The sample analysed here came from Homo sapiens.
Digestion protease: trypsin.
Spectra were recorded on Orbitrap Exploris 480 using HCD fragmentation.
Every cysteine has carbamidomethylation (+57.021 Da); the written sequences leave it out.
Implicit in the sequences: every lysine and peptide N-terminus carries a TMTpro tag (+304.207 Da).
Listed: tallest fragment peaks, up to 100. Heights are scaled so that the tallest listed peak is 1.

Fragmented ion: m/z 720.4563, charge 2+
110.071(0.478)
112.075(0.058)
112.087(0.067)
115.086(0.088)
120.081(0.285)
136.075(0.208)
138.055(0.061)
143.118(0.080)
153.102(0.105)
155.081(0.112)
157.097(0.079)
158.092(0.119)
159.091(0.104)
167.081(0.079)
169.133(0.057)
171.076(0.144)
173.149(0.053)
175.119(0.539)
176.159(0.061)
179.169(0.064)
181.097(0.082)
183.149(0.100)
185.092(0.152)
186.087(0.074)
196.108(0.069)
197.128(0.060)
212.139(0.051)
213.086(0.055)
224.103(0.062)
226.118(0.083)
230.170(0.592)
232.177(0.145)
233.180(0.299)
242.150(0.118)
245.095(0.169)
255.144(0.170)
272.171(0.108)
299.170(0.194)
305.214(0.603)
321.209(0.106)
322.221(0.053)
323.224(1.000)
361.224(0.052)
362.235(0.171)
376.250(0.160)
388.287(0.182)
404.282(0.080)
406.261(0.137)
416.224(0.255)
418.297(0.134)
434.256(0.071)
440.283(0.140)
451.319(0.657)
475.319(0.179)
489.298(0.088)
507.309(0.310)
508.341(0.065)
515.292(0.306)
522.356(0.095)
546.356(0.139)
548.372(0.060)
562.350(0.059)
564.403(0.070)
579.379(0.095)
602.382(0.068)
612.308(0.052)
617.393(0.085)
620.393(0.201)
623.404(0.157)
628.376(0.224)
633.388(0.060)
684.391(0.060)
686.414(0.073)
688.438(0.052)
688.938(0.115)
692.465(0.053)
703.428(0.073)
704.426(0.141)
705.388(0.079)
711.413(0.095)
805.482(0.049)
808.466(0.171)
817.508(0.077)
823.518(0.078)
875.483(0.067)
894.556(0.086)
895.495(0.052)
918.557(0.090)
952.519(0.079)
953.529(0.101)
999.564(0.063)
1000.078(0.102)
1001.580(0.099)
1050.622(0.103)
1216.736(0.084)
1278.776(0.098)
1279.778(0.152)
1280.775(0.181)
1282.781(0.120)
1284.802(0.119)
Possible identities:
1. GIAASITAK: fairly confident, 90%
Modified residues: only the fixed ones | Theoretical neutral mass: 1438.9005 Da | Error: -1.7 ppm | Specificity: one end was not made by the enzyme
Interpreted peaks: tag ion at 305.214 | b1 at 362.235 | y1 at 451.319 | b2 at 475.319 | y2 at 522.356 | b3 at 546.356 | b4 at 617.393 | y3 at 623.404 | b5-H2O at 686.414 | b5 at 704.426 | b6 at 817.508 | y5 at 823.518 | y6 at 894.556 | b7 at 918.557